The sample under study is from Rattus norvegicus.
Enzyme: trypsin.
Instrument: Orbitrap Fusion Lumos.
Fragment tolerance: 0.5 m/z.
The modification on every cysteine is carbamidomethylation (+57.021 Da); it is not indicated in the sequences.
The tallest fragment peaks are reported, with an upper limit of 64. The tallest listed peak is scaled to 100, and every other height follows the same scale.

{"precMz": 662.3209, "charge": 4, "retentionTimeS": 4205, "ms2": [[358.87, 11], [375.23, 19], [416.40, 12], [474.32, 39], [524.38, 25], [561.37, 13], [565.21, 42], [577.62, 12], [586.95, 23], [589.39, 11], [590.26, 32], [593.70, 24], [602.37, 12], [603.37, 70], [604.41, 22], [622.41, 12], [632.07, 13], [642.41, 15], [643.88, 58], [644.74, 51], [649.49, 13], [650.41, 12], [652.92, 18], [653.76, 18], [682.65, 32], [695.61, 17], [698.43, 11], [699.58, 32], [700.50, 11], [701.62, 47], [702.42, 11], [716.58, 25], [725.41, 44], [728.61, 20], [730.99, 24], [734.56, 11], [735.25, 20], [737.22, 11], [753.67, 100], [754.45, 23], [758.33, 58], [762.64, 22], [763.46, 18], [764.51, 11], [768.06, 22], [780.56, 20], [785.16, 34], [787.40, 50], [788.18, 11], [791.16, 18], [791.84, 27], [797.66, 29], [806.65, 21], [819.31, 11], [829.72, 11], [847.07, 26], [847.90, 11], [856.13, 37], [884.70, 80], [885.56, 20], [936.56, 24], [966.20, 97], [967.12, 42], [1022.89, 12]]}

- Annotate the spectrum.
  y3 at 375.23, y4 at 474.32, y5 at 603.37, y6 at 716.58, y6 2+ at 358.87, y8 at 936.56, b5 at 565.21, b14 2+ at 806.65, b15 2+ at 856.13, b16 2+ at 884.70, b16 3+ at 590.26, b17 2+ at 966.20, b19 3+ at 725.41, b20 3+ at 758.33, b12 2+ or y6-H2O at 698.43, b21 3+ or a7 at 787.40, y5 13C at 604.41

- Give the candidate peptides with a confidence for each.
  HALDQYSGEHWAESVGYLEVSLR (99%)

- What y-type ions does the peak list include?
  y3, y4, y5, y6 and y8.

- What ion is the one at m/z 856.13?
  m/z 856.13, ion b15 2+, the first 15 residues (HALDQYSGEHWAESV), charge 2+.

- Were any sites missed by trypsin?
  The peptide contains none.

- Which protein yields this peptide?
  Cartilage associated protein (Crtap, A0A096MK61), residues 49 to 71.